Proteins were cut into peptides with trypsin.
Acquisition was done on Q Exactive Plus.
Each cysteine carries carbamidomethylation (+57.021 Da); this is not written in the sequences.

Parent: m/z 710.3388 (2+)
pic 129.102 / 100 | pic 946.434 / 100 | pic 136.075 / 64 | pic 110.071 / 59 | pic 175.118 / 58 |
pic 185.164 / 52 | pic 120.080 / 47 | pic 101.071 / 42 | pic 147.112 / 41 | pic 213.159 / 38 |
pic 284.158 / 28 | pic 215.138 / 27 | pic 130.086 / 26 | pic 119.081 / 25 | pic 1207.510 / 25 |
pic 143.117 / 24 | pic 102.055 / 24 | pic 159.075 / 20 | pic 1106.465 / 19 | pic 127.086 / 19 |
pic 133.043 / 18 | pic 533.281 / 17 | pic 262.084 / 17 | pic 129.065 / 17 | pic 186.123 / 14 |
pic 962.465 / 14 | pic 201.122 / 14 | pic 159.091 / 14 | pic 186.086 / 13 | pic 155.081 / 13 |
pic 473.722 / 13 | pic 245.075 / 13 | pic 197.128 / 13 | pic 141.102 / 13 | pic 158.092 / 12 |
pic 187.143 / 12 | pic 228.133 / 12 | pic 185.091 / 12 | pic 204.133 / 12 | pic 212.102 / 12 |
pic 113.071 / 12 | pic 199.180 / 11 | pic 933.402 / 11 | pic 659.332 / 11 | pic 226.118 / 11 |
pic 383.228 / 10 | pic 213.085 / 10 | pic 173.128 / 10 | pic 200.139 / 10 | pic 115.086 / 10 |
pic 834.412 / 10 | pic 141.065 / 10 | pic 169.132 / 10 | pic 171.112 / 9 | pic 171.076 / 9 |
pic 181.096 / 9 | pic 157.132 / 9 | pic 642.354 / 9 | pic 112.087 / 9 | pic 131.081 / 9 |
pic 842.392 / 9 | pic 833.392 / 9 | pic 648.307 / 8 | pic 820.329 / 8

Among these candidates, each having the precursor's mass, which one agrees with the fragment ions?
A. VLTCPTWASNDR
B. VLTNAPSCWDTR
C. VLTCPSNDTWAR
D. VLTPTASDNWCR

C
Count of matched b and y ions: 6 for A, 4 for B, 8 for C and 4 for D.

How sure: almost certain, 99%
Marked peaks: immonium R-NH3 112.09; immonium C(cam) 133.04; y1-NH3 158.09; immonium W 159.09; y1 175.12; a2 185.16; b2 213.16; y8^2 473.72; y4 533.28; y5 648.31; y8 946.43; y9 1106.47; y10 1207.51